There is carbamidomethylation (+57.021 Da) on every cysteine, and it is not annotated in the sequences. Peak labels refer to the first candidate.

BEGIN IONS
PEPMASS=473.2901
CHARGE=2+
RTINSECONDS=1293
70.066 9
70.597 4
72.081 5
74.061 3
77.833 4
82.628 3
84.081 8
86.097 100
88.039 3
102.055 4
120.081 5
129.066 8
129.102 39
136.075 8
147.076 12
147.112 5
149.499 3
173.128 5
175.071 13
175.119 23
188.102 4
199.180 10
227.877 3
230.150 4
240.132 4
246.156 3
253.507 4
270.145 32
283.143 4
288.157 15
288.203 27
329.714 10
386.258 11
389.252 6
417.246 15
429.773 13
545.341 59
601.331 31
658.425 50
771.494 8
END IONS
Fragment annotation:
L/I immonium 86.097
y4 545.341
y5 658.425
b3-H2O 270.145
y2 288.203
y1 175.119
b3 288.157
y3 417.246
y7^2 429.773
b2 175.071
a2 147.076
y6^2 386.258
y5^2 329.714
K-NH3 immonium 84.081
E immonium 102.055
Potential peptides: {"SSIIKELR": "99%"}
PTMs: none
Chemical formula: C41H76N12O13
Calculated monoisotopic mass: 944.5655 Da
Intensity explained: 68%
Bond coverage: 7 of 7
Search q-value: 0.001
Protein's organism: Aspergillus brasiliensis

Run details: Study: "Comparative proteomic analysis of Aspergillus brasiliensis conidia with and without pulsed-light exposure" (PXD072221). Sample origin: Aspergillus brasiliensis CBS 101740. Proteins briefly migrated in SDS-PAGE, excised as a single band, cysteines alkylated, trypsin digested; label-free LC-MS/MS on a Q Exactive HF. Conditions of this sample: strain: CBS 101740; material: conidia; treatment: pulsed light; dose: 1.24 J/cm2. Protein digestion was performed with trypsin. The instrument used was Q Exactive HF.